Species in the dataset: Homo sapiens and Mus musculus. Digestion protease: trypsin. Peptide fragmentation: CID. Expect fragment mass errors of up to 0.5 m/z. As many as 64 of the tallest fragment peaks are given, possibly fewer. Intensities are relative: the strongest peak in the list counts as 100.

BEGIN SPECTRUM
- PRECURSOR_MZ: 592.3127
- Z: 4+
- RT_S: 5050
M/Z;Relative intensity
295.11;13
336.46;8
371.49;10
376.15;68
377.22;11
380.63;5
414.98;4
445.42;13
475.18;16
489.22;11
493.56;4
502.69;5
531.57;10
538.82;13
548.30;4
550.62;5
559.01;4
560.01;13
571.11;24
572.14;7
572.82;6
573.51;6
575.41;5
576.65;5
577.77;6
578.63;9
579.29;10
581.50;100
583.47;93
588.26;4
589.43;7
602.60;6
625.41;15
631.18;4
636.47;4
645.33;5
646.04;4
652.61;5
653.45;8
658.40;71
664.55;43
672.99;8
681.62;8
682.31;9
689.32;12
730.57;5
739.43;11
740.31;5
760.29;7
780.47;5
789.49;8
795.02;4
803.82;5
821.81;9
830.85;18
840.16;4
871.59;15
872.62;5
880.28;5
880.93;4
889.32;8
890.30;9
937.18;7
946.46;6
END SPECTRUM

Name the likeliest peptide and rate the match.
[TMT6plex]-C[Carbamidomethyl]VVTAEDGTQSEATVNVK[TMT6plex] (confidence 99%)

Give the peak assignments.
- y1+, 376.15
- y1+ isotope, 377.22
- y2+, 475.18
- b2+, 489.22
- y8++, 538.82
- b9++, 581.50
- b3+, 588.26
- y3+, 589.43
- y10++, 653.45
- y11-H2O++, 672.99
- y11++, 682.31
- b4+ or b11++, 689.32
- y12++, 739.43
- b5+, 760.29
- y13++, 803.82
- b6+ or b15++, 889.32
- y15++, 890.30

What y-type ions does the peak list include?
y1, y2, y3, y8, y10, y11, y12, y13 and y15.

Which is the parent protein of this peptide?
Neural cell adhesion molecule 1 (Ncam1, P13595, Mus musculus), residues 96 to 113.

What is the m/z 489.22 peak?
Identity of m/z 489.22: b2+ - the first 2 residues (CV), charge 1+.

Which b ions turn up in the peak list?
b2, b3, b5 and b9.